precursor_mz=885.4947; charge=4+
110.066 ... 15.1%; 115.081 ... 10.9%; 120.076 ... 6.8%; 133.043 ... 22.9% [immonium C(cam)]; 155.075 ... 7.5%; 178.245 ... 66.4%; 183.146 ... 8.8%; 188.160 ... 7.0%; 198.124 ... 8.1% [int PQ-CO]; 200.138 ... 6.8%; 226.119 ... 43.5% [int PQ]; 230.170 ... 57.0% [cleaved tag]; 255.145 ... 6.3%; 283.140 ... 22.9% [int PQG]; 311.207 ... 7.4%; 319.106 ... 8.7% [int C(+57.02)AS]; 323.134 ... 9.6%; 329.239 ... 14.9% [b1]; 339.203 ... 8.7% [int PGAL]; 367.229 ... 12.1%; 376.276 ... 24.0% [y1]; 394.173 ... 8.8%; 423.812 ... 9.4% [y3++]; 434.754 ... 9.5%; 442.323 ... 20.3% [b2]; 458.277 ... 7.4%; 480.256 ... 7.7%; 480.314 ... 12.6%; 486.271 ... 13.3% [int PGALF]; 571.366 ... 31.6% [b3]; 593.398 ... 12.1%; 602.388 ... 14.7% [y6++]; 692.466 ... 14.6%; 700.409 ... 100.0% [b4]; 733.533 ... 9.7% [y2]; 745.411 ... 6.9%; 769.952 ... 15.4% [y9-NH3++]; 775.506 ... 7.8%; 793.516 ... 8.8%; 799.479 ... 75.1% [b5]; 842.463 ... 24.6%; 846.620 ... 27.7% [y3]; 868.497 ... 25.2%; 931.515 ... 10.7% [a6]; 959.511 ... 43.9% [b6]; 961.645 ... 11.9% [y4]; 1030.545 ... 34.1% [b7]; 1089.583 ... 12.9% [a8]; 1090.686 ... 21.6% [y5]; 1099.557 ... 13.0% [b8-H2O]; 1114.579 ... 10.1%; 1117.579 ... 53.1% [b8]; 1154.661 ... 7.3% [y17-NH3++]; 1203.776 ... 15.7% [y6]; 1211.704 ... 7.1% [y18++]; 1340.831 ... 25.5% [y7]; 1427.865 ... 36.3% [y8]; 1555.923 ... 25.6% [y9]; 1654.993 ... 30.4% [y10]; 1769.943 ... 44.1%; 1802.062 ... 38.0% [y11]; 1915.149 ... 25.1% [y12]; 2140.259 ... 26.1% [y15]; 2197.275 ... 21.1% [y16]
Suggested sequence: (+229.16)-VLEEVC(+57.02)ASPQGPGALFVQSHLEDLK(+229.16)K(+229.16)
Chance of being right: 0.99
Chemical formula: C150[13C]12H263N36[15N]3O46S | Monoisotopic mass: 3537.9474 Da | Precursor mass error: +0.7 ppm | Intensity explained: 73% | Source protein: RRP12-like protein (RRP12, Q5JTH9) | Position in protein: 794-819 | Observed mass: 3537.950 Da

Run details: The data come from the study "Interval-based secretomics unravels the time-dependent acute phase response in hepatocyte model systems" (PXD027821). In terms of species, the sample is from Homo sapiens. Recorded for this sample: material: secretome (cell culture supernatant). The digestion used trypsin. Spectrometer: Q Exactive.